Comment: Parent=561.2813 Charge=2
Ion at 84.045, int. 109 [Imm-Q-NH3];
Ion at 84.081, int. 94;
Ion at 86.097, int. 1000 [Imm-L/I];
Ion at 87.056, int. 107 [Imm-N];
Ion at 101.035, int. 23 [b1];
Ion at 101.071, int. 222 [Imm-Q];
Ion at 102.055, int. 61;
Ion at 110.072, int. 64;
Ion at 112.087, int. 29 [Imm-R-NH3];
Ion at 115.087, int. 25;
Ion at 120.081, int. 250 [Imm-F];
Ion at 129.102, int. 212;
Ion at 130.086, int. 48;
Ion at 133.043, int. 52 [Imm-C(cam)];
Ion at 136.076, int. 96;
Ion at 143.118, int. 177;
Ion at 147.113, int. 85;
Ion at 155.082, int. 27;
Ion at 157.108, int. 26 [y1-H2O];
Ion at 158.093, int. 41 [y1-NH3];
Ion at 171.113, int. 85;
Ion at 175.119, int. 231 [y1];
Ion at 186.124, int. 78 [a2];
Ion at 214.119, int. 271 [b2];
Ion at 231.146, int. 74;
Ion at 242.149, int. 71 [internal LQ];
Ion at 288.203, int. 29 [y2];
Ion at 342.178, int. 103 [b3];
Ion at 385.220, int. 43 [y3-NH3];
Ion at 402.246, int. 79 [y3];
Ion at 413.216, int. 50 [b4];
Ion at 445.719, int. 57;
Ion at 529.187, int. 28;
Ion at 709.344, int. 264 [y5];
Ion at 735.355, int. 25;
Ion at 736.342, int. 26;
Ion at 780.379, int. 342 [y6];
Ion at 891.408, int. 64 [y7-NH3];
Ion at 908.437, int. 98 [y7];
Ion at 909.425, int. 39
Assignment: [Carbamyl]-GLQAFC[Carbamidomethyl]NLR (0.99)
PTMs: carbamylation on the N-terminus and carbamidomethylation on C6
Calculated mass: 1120.5448 Da
Mass error: +2.9 ppm
Matched intensity: 75%
Cleavages seen: 7 of 8
Taxon: Homo sapiens
Order not shown by the fragments: F5-C6

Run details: This one is from Homo sapiens. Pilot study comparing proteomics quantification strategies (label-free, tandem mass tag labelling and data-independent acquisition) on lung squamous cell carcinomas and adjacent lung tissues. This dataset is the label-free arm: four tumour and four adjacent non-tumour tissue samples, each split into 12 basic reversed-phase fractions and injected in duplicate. Recorded for this sample: material: lung tissue; clinical group: adjacent non-tumor lung; method: label-free LC-MS/MS, Q Exactive, basic reversed-phase fractionation; fraction: bRPLC fraction 12. The protease used was trypsin. Fragmentation was done with HCD.